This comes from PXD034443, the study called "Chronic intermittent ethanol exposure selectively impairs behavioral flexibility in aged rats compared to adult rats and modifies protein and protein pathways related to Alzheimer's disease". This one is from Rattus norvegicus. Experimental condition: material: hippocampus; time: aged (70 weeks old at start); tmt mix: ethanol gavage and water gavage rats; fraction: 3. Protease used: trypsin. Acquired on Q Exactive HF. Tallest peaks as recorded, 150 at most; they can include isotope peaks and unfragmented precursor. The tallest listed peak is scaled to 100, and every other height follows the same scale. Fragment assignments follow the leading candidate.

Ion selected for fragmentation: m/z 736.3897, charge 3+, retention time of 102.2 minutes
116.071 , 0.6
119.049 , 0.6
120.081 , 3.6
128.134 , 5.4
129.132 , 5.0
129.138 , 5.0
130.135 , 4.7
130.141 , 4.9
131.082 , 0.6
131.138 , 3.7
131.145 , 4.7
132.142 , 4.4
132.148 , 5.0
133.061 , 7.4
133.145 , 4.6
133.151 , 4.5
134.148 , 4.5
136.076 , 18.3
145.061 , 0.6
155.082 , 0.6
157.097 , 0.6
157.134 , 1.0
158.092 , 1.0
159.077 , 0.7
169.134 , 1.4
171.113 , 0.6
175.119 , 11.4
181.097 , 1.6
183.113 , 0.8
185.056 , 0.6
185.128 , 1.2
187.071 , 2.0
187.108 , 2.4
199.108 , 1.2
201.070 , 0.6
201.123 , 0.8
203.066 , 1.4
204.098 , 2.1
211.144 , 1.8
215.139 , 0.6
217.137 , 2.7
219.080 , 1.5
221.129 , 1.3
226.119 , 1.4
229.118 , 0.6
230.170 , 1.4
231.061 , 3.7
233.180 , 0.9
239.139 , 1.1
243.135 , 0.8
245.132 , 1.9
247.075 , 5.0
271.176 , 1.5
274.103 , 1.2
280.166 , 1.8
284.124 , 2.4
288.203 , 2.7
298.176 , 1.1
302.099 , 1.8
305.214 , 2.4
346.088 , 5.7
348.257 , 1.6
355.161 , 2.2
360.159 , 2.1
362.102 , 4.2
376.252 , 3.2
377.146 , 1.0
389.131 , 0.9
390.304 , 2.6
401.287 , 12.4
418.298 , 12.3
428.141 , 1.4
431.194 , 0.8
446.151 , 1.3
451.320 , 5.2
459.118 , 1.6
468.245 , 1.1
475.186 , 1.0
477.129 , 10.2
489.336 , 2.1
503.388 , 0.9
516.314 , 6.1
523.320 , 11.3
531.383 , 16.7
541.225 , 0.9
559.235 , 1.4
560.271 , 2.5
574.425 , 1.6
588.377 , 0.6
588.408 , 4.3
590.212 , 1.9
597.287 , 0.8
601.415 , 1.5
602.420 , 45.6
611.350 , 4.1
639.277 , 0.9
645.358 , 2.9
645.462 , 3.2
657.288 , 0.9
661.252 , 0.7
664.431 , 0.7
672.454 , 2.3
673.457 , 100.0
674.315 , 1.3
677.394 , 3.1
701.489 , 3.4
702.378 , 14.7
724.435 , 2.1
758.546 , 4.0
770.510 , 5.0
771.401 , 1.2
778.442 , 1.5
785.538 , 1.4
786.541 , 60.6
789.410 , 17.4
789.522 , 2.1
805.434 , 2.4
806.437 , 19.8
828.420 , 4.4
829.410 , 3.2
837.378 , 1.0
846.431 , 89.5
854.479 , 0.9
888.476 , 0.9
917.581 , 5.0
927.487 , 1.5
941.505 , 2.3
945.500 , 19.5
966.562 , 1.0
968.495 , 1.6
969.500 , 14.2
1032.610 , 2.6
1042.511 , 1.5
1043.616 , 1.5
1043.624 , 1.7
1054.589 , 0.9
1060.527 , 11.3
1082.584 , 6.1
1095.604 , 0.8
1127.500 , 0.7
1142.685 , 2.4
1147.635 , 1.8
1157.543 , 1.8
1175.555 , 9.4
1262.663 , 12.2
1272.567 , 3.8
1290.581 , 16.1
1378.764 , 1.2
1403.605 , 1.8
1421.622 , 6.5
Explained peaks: 175.119 is y1 +R, 288.203 is y2 +L, 401.287 is y3 +L, 516.314 is y4 +D, 645.358 is y5 +E, 702.378 is y6 +G, 789.410 is y7 +S, 846.431 is y8 +G, 945.500 is y9 +V, 1060.527 is y10 +D, 1175.555 is y11 +D, 1290.581 is y12 +D, 1421.622 is y13 +M, 418.298 is b1 +[TMTpro]-L, 531.383 is b2 +L, 602.420 is b3 +A, 673.457 is b4 +A, 786.541 is b5 +L, 917.581 is b6 +M, 1032.610 is b7 +D, 1147.635 is b8 +D, 1262.663 is b9 +D, 158.092 is y1-NH3, 271.176 is y2-NH3, 771.401 is y7-H2O, 828.420 is y8-H2O, 829.410 is y8-NH3, 927.487 is y9-H2O, 1042.511 is y10-H2O, 1157.543 is y11-H2O, 1272.567 is y12-H2O, 1403.605 is y13-H2O, 390.304 is a1, 503.388 is a2, 574.425 is a3, 645.462 is a4, 758.546 is a5, 145.061 is GS internal, 157.097 is VG internal, 157.134 is LA-CO internal, 159.077 is GE-CO internal, 185.128 is LA internal, 187.071 is GE internal, 201.123 is DL-CO internal, 203.066 is DD-CO internal, 217.137 is LM-CO internal, 219.080 is MD-CO internal, 229.118 is DL internal, 231.061 is DD internal, 245.132 is LM internal, 247.075 is MD internal, 274.103 is SGE internal, 302.099 is GED internal, 346.088 is DDD internal, 360.159 is LMD internal, 362.102 is MDD internal, 389.131 is SGED internal, 431.194 is ALMD internal, 475.186 is LMDD internal, 477.129 is MDDD internal, 305.214 is whole tag, 128.134 is reporter, 129.132 is reporter, 129.138 is reporter, 130.135 is reporter, 130.141 is reporter, 131.138 is reporter, 131.145 is reporter, 132.142 is reporter, 132.148 is reporter, 133.145 is reporter, 133.151 is reporter, 134.148 is reporter
Proposed sequence: [TMTpro]-LLAALMDDDVGSGEDLLR
ID confidence: near certain
Modified residues: a TMTpro tag on the N-terminus
Formula: C88[13C]7H160N22[15N]2O33S
Error: -0.1 ppm
Explained intensity: 76%
Source protein: Talin 2 (Tln2, D3ZA84)
Position in protein: 598-615
Neutral mass: 2206.147 Da